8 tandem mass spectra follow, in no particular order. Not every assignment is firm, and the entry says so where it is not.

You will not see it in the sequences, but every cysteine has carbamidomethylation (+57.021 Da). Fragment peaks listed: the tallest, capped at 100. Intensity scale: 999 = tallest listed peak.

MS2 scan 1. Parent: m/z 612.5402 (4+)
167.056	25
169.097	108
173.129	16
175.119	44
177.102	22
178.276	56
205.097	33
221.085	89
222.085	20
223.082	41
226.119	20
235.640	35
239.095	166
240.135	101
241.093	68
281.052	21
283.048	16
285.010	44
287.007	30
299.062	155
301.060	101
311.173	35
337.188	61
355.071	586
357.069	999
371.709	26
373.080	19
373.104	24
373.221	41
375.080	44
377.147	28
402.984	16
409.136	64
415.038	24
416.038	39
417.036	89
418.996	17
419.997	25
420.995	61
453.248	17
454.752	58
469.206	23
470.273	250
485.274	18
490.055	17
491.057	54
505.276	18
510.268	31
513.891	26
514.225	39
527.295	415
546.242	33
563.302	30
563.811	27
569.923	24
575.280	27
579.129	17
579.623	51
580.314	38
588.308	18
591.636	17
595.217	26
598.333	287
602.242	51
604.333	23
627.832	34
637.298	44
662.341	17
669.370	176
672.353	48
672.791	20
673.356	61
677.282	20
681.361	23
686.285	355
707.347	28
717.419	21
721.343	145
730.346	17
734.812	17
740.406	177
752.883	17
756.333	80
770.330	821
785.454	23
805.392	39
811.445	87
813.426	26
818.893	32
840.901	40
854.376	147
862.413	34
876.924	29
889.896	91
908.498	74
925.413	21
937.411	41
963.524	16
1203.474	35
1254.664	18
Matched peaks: {"175.119": "y1 +R", "373.221": "y3 +PT", "470.273": "y4 +P", "235.640": "y4(2+)", "527.295": "y5 +G", "598.333": "y6 +A", "669.370": "y7 +A", "740.406": "y8 +A", "811.445": "y9 +A", "908.498": "y10 +P", "454.752": "y10(2+)", "604.333": "b4", "1203.474": "b9", "602.242": "b9(2+)", "686.285": "b11(2+) +PA", "734.812": "b12(2+) +P", "770.330": "b13(2+) +A", "513.891": "b13(3+)", "546.242": "b14(3+) +P", "854.376": "b15(2+) +A", "569.923": "b15(3+)", "889.896": "b16(2+) +A", "925.413": "b17(2+) +A", "453.248": "y4-17", "510.268": "y5-17", "673.356": "b5-98", "937.411": "b7-98", "469.206": "b7-98(2+)", "637.298": "b11-98(2+)", "677.282": "b11-18(2+)", "721.343": "b13-98(2+)", "805.392": "b15-98(2+)", "840.901": "b16-98(2+)", "169.097": "internal-PA", "226.119": "internal-AGP", "240.135": "internal-APA", "311.173": "internal-APAA", "337.188": "internal-PAPA", "505.276": "internal-PAPAPA", "514.225": "b13(3+) iso1"}
Sequence: YRQRS[Phospho]PS[Phospho]PAPAPAPAAAAGPPTR
Confidence: secure
Precursor error: +0.4 ppm; Backbone bonds with an ion: 13 of 22

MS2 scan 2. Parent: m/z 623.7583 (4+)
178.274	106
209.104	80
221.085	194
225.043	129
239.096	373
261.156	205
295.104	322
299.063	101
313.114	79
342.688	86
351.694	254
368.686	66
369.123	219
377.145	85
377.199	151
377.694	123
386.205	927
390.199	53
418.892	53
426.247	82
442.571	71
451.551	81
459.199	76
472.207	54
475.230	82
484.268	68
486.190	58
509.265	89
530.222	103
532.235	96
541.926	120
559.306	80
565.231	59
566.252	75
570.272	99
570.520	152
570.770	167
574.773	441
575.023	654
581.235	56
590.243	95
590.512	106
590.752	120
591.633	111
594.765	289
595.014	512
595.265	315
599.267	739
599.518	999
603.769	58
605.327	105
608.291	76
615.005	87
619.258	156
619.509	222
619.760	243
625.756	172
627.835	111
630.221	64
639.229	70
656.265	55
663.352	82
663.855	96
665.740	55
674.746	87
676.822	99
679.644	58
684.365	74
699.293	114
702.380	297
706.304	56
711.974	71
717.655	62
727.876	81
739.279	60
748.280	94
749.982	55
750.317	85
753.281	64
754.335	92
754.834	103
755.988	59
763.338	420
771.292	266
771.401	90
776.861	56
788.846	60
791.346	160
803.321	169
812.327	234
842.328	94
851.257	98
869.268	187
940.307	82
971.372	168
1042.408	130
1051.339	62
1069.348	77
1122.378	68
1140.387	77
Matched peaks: {"261.156": "y2 +NK", "390.199": "y3 +E", "605.327": "y5 +SK", "702.380": "y6 +P", "351.694": "y6(2+)", "608.291": "y10(2+)", "676.822": "y11(2+) +H", "451.551": "y11(3+)", "475.230": "y12(3+) +A", "776.861": "y13(2+) +E", "541.926": "y14(3+) +A", "530.222": "b4", "869.268": "b7 +S[Phospho]GD", "940.307": "b8 +A", "1069.348": "b9 +E", "1140.387": "b10 +A", "639.229": "b11(2+) +H", "674.746": "b12(2+) +A", "748.280": "b13(2+) +F", "812.327": "b14(2+) +K", "684.365": "y6-18", "342.688": "y6-18(2+)", "771.401": "y7-98", "386.205": "y7-98(2+)", "559.306": "y10-98(2+)", "627.835": "y11-98(2+)", "663.352": "y12-98(2+)", "727.876": "y13-98(2+)", "656.265": "b6-98", "771.292": "b7-98", "851.257": "b7-18", "842.328": "b8-98", "971.372": "b9-98", "1051.339": "b9-18", "486.190": "b9-98(2+)", "1042.408": "b10-98", "1122.378": "b10-18", "590.243": "b11-98(2+)", "630.221": "b11-18(2+)", "625.756": "b12-98(2+)", "665.740": "b12-18(2+)", "699.293": "b13-98(2+)", "739.279": "b13-18(2+)", "763.338": "b14-98(2+)", "803.321": "b14-18(2+)", "619.258": "prec-18(4+)", "619.509": "prec-17(4+)", "209.104": "internal-AH", "484.268": "internal-HAFK", "590.752": "b11-98(2+) iso1", "619.760": "prec-17(4+) iso1", "663.855": "y12-98(2+) iso1"}
Sequence: EREDS[Phospho]GDAEAHAFKS[Phospho]PSKENK
Confidence: secure
Precursor error: -0.5 ppm; Backbone bonds with an ion: 13 of 20

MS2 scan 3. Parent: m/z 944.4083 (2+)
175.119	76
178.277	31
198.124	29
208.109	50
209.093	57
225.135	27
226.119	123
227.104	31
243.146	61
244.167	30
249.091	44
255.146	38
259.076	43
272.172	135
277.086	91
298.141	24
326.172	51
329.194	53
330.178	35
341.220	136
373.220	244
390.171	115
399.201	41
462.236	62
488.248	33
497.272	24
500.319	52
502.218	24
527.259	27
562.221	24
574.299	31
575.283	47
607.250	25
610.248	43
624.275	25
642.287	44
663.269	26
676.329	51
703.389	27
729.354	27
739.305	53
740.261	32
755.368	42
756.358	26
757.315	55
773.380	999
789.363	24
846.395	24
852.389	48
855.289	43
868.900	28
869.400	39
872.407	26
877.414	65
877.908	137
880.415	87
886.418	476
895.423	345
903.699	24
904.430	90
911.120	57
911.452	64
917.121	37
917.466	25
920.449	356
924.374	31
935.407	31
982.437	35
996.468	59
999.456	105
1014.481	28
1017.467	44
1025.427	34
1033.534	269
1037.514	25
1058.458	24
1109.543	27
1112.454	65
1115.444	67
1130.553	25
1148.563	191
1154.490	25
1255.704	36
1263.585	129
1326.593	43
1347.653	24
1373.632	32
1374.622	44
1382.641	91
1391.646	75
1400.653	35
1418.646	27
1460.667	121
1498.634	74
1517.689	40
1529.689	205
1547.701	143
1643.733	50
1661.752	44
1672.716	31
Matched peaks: {"175.119": "y1 +R", "272.172": "y2 +P", "373.220": "y3 +T", "488.248": "y4 +D", "575.283": "y5 +S", "676.329": "y6 +T", "773.380": "y7 +P", "920.449": "y8 +F", "1033.534": "y9 +L", "1148.563": "y10 +D", "1263.585": "y11 +D", "1391.646": "y12 +Q", "243.146": "b2 +KN", "330.178": "b3 +S", "740.261": "b6 +S[Phospho]QD", "855.289": "b7 +D", "1115.444": "b9 +LF", "255.146": "y2-17", "755.368": "y7-18", "756.358": "y7-17", "1130.553": "y10-18", "1373.632": "y12-18", "1374.622": "y12-17", "1460.667": "y13-98", "1547.701": "y14-98", "1661.752": "y15-98", "225.135": "b2-18", "226.119": "b2-17", "399.201": "b4-98", "527.259": "b5-98", "642.287": "b6-98", "757.315": "b7-98", "1017.467": "b9-98", "895.423": "prec-98(2+)", "935.407": "prec-18(2+)", "502.218": "internal-PTSDT"}
Sequence: KNSS[Phospho]QDDLFPTSDTPR
Confidence: secure
Precursor error: -1.4 ppm; Backbone bonds with an ion: 14 of 15

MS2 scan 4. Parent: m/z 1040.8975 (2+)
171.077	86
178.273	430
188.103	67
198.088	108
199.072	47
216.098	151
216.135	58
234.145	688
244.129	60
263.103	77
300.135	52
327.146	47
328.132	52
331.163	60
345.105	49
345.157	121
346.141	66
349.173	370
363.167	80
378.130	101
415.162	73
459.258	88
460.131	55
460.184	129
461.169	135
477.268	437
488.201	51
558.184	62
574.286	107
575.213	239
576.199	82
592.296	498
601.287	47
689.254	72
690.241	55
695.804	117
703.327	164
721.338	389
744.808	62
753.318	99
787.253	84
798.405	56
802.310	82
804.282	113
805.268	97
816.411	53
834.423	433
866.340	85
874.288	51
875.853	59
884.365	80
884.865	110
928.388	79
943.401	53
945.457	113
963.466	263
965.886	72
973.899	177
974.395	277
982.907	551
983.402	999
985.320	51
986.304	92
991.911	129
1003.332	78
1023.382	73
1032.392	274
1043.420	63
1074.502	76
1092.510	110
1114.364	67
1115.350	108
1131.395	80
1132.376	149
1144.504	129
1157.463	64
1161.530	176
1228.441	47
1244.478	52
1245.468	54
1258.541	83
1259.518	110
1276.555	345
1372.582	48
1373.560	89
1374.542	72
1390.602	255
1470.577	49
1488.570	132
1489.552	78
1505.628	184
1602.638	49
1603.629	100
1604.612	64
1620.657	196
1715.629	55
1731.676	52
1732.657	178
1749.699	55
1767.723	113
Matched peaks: {"234.145": "y2 +SK", "349.173": "y3 +D", "477.268": "y4 +K", "592.296": "y5 +D", "721.338": "y6 +E", "834.423": "y7 +L", "963.466": "y8 +E", "1092.510": "y9 +E", "1259.518": "y10 +S[Phospho]", "1374.542": "y11 +D", "1488.570": "y12 +N", "802.310": "y13(2+) +D", "216.098": "b2 +QS", "363.167": "b3 +F", "216.135": "y2-18", "331.163": "y3-18", "459.258": "y4-18", "574.286": "y5-18", "703.327": "y6-18", "816.411": "y7-18", "945.457": "y8-18", "1074.502": "y9-18", "1161.530": "y10-98", "1276.555": "y11-98", "1390.602": "y12-98", "1470.577": "y12-18", "695.804": "y12-98(2+)", "1505.628": "y13-98", "753.318": "y13-98(2+)", "1620.657": "y14-98", "1767.723": "y15-98", "884.365": "y15-98(2+)", "198.088": "b2-18", "199.072": "b2-17", "345.157": "b3-18", "346.141": "b3-17", "460.184": "b4-18", "461.169": "b4-17", "575.213": "b5-18", "576.199": "b5-17", "689.254": "b6-18", "690.241": "b6-17", "804.282": "b7-18", "805.268": "b7-17", "1749.699": "b15-98", "188.103": "a2", "991.911": "prec-98(2+)", "1032.392": "prec-17(2+)", "244.129": "internal-DK", "263.103": "internal-FD", "345.105": "internal-DDN", "378.130": "internal-FDD", "460.131": "internal-DDND", "488.201": "internal-EDKD", "884.865": "y15-98(2+) iso1", "1489.552": "y12 iso1"}
Sequence: QSFDDNDS[Phospho]EELEDKDSK
Confidence: secure
Precursor error: +0.5 ppm; Backbone bonds with an ion: 14 of 16

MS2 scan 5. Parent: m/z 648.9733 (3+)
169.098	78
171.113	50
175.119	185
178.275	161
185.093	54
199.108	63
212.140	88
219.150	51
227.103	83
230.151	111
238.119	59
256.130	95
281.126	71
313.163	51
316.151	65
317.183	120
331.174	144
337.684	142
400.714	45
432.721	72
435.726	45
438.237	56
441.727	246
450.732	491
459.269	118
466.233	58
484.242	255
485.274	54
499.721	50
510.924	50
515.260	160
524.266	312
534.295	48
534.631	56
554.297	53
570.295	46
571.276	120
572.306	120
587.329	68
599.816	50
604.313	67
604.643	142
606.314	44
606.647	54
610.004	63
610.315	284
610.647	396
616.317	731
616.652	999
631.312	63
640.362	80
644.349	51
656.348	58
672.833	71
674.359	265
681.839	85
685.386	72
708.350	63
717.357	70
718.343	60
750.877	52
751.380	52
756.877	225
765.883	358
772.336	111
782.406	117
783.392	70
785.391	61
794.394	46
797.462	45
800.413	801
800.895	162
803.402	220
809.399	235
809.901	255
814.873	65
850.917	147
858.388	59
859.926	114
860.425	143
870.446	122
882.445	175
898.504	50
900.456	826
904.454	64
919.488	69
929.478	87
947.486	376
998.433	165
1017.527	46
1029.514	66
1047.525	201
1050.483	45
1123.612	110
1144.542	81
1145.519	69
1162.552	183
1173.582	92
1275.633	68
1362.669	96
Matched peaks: {"175.119": "y1 +R", "772.336": "y6", "998.433": "y8 +PE", "499.721": "y8(2+)", "814.873": "y14(2+)", "858.388": "y15(2+) +S", "230.151": "b2 +KT", "317.183": "b3 +S", "485.274": "b5 +PA", "572.306": "b6 +S", "685.386": "b7 +L", "800.413": "b8 +D", "400.714": "b8(2+)", "947.486": "b9 +F", "1173.582": "b11 +PE", "331.174": "y3-98", "459.269": "y4-98", "587.329": "y5-98", "674.359": "y6-98", "337.684": "y6-98(2+)", "803.402": "y7-98", "900.456": "y8-98", "450.732": "y8-98(2+)", "1047.525": "y9-98", "524.266": "y9-98(2+)", "1162.552": "y10-98", "1275.633": "y11-98", "1362.669": "y12-98", "681.839": "y12-98(2+)", "717.357": "y13-98(2+)", "765.883": "y14-98(2+)", "809.399": "y15-98(2+)", "859.926": "y16-98(2+)", "212.140": "b2-18", "199.108": "b4-17(2+)", "554.297": "b6-18", "782.406": "b8-18", "783.392": "b8-17", "929.478": "b9-18", "919.488": "a9", "616.317": "prec-98(3+)", "169.098": "internal-PA", "185.093": "internal-SP", "227.103": "internal-PE", "238.119": "internal-SPA-18", "256.130": "internal-SPA", "316.151": "internal-SLD", "484.242": "internal-PASLD", "570.295": "internal-PESQK", "631.312": "internal-PASLDF", "616.652": "prec-98(3+) iso1", "809.901": "y15-98(2+) iso1", "860.425": "y16-98(2+) iso1"}
Sequence: KTSPASLDFPESQKSS[Phospho]R
Confidence: uncertain
Other candidates: KTSPASLDFPESQKS[Phospho]SR, uncertain
The site of the modification is ambiguous.

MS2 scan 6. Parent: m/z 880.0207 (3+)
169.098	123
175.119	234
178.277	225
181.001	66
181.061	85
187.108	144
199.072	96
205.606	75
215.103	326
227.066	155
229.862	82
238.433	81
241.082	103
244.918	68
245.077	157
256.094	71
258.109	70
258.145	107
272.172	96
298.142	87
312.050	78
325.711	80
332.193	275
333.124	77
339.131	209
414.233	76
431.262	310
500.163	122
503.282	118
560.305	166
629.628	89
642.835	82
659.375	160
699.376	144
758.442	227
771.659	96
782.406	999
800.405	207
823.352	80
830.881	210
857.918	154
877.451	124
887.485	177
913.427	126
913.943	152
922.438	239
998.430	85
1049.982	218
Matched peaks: no ion series assigned
Sequence: unidentified

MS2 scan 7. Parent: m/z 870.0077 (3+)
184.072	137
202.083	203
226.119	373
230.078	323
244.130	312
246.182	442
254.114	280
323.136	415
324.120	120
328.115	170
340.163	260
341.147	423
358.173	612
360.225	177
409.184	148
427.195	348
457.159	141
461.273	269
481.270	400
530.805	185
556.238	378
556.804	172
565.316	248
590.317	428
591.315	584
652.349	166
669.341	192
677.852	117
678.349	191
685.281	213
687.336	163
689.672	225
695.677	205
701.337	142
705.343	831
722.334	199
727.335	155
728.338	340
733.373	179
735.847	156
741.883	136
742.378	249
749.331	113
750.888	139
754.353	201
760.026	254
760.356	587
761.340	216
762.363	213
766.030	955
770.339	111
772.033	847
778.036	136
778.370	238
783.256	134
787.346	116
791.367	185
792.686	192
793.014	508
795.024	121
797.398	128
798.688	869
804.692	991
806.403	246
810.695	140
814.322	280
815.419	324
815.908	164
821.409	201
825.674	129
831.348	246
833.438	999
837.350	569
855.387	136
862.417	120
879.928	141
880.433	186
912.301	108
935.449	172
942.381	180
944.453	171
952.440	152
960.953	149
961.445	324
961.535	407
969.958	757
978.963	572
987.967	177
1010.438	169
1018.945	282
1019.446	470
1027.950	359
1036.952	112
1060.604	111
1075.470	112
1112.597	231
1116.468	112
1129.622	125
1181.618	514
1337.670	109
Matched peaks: {"246.182": "y2 +VK", "360.225": "y3 +N", "461.273": "y4 +T", "590.317": "y5 +E", "705.343": "y6 +D", "833.438": "y7 +K", "961.535": "y8 +K", "481.270": "y8(2+)", "1060.604": "y9 +V", "530.805": "y9(2+)", "701.337": "y12(2+) +SSS[Phospho]", "230.078": "b2 +ND", "358.173": "b3 +K", "783.256": "b6 +S[Phospho]EE", "912.301": "b7 +E", "687.336": "y6-18", "1129.622": "y10-98", "565.316": "y10-98(2+)", "652.349": "y12-98(2+)", "735.847": "y13-98(2+)", "340.163": "b3-18", "341.147": "b3-17", "427.195": "b4-98", "556.238": "b5-98", "685.281": "b6-98", "814.322": "b7-98", "942.381": "b8-98", "202.083": "a2", "837.350": "prec-98(3+)"}
Sequence: NDKS[Phospho]EEEQS[Phospho]SSS[Phospho]VKKDETNVK
Confidence: uncertain
Other candidates: NDKS[Phospho]EEEQS[Phospho]S[Phospho]SSVKKDETNVK, outside chance; NDKS[Phospho]EEEQS[Phospho]SS[Phospho]SVKKDETNVK, outside chance; NDKS[Phospho]EEEQSSS[Phospho]S[Phospho]VKKDETNVK, outside chance
The site of the modification is ambiguous.

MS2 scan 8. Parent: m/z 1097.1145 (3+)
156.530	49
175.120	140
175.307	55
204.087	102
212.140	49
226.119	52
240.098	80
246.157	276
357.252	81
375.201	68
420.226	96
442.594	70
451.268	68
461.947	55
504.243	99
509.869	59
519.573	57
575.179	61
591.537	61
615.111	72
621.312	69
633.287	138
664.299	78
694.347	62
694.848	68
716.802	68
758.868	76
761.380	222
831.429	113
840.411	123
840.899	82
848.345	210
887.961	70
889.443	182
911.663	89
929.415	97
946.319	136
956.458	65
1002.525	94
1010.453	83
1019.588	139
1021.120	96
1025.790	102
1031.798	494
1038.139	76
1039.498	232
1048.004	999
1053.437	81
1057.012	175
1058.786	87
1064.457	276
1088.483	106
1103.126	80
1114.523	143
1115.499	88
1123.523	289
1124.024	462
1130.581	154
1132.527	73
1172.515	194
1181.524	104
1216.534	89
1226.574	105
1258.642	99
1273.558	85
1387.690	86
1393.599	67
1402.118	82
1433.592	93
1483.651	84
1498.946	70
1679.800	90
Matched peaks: {"175.120": "y1 +R", "246.157": "y2 +A", "375.201": "y3 +E", "504.243": "y4 +E", "633.287": "y5 +E", "761.380": "y6 +K", "889.443": "y7 +Q", "1002.525": "y8 +L", "1130.581": "y9 +Q", "1258.642": "y10 +Q", "1387.690": "y11 +E", "694.347": "y11(2+)", "758.868": "y12(2+) +E", "1679.800": "y13 +Y", "840.411": "y13(2+)", "1172.515": "y18(2+)", "420.226": "b3 +KYQ", "664.299": "b5 +ED", "946.319": "b7 +S[Phospho]D", "621.312": "y10-17(2+)", "1123.523": "y18-98(2+)", "848.345": "b7-98", "1064.457": "prec-98(3+)", "694.848": "y11(2+) iso1", "840.899": "y13(2+) iso1", "1124.024": "y18-98(2+) iso1"}
Sequence: KYQEDS[Phospho]DPERS[Phospho]DYEEQQLQKEEEAR
Confidence: secure
Precursor error: +2.5 ppm; Backbone bonds with an ion: 16 of 24

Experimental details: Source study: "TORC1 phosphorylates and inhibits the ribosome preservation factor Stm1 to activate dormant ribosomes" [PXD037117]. Species in the dataset: Saccharomyces cerevisiae and Homo sapiens. Mass spectrometer used: Orbitrap Fusion Lumos.